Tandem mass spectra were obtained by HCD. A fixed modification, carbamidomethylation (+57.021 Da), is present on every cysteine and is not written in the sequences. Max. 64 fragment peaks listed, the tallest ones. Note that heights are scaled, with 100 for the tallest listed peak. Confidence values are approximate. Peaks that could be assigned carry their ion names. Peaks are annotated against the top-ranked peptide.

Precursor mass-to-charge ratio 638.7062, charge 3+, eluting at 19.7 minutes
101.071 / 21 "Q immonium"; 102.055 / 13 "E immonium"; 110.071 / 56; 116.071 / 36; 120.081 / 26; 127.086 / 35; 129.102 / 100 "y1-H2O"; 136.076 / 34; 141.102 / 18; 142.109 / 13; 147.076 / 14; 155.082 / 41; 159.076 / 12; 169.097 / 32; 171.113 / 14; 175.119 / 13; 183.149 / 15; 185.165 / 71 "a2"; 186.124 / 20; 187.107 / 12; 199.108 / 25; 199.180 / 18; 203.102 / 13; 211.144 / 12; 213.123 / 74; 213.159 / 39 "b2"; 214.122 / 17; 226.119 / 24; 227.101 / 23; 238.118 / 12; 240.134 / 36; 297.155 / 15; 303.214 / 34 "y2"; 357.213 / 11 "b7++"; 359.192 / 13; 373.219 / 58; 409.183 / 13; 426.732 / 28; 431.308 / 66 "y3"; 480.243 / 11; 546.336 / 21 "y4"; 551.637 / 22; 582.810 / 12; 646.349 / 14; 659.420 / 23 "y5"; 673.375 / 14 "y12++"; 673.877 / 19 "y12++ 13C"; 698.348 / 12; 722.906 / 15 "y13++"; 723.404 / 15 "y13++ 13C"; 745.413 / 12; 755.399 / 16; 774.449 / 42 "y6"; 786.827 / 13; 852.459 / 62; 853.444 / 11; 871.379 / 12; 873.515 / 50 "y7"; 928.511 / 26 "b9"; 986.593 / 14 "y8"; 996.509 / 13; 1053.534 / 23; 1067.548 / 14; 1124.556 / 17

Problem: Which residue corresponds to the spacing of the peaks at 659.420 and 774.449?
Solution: They sit 115.029 apart, and that matches aspartate (D) (residue mass 115.027).

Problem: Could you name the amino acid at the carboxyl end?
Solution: K, that is, lysine.

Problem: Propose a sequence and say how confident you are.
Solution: IVEKVSGSQIVDIDKRK, 0.99

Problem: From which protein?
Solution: Gamma-aminobutyric acid receptor-associated protein-like 2 (GABARAPL2, P60520), residues 32 to 48.

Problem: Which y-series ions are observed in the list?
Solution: y2, y3, y4, y5, y6, y7, y8, y12 and y13.

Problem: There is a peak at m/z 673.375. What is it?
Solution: You are looking at y12++ at m/z 673.375, which corresponds to the last 12 residues (SGSQIVDIDKRK), charge 2+.

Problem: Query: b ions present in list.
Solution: b2, b7 and b9.